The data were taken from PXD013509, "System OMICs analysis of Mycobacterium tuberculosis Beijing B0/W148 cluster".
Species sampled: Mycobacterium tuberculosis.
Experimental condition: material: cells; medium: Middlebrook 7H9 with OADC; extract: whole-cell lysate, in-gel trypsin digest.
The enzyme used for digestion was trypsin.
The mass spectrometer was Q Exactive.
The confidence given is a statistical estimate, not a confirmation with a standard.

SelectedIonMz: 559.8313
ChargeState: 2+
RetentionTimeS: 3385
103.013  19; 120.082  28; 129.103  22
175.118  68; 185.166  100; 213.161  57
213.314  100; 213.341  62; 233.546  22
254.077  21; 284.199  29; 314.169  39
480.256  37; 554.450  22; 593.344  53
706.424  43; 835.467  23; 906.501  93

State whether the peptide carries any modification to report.
The answer is no.

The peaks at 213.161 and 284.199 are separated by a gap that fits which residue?
The gap amounts to 71.038; the matching residue is alanine (A) at residue mass 71.037.

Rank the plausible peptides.
- VLAELLAAYR | 0.99

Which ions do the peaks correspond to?
185.166 a2, 906.501 y8, 175.118 y1, 213.161 b2, 593.344 y5, 706.424 y6, 314.169 int. LAE, 480.256 y4, 284.199 b3, 835.467 y7

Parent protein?
Uncharacterized protein Rv2030c (Rv2030c, P9WLM1), residues 27 to 36.

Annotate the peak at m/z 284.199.
The peak at m/z 284.199 comes from b3, that is, the first 3 residues (VLA), charge 1+.

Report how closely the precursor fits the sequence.
The calculated value is m/z 559.8320, and the resulting error is -1.3 ppm.